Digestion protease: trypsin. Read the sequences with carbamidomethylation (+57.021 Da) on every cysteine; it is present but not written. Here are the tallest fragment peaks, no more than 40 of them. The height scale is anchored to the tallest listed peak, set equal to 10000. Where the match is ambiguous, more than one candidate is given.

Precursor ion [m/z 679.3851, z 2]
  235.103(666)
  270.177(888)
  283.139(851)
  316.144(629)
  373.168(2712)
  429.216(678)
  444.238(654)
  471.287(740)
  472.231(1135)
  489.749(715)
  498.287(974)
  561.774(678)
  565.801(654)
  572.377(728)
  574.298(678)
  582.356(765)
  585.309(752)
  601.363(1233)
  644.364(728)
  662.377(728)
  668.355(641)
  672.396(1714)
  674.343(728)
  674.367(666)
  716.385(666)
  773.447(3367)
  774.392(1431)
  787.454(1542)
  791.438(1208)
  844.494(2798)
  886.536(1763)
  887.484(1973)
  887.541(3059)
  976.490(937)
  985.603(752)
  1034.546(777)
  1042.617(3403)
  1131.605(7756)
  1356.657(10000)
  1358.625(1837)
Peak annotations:
1042.617  y_10
773.447  y_7
373.168  b_4
886.536  y_8
672.396  y_6
601.363  y_5
472.231  b_5
270.177  int. GVI
585.309  b_6
985.603  y_9
668.355  b_7-H2O
316.144  b_3
Peptide call: DTVGVITALNVQK 99%
Formula: C59H104N16O20; Calculated mass: 1356.7613 Da; Cleavages seen: 6 of 12; Order taken from the database: D1-V3, L9-K13